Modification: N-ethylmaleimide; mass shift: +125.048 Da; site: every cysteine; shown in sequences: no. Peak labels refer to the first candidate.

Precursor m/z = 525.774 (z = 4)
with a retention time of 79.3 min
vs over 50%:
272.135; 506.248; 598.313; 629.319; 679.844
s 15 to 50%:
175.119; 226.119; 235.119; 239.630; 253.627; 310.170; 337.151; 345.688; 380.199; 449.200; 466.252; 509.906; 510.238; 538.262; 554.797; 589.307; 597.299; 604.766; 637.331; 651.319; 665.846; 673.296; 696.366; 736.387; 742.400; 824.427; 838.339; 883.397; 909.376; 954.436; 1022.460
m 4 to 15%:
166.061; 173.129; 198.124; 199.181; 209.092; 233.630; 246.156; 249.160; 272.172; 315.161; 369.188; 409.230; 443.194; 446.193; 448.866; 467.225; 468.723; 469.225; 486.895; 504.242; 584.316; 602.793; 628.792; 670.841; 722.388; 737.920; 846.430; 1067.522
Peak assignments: 175.119 is y1 | 233.630 is y4^2 | 272.172 is y2 | 315.161 is y5^2 | 409.230 is y3 | 466.252 is y4 | 467.225 is internal PPSNA | 554.797 is b10^2 | 589.307 is b11-H2O^2 | 598.313 is b11^2 | 629.319 is y5 | 670.841 is b12-H2O^2 | 679.844 is b12^2 | 736.387 is b13^2 | 742.400 is y6 | 846.430 is b15^2
Matches:
1) RRPPSNALSESYIYGHPR | probable
Mods: none | Chemical formula: C92H142N30O27 | Intensity explained: 33% | Bond coverage: 8 of 17 | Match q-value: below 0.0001 | Species: Drosophila melanogaster | Observed mass: 2099.067 Da

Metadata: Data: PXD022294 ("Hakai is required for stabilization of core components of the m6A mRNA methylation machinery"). Source species: Drosophila melanogaster. Recorded for this sample: strain: S2R+; material: cells; genotype: control knockdown (lacZ dsRNA). Proteolysis: trypsin. Measured on Q Exactive Plus (HCD).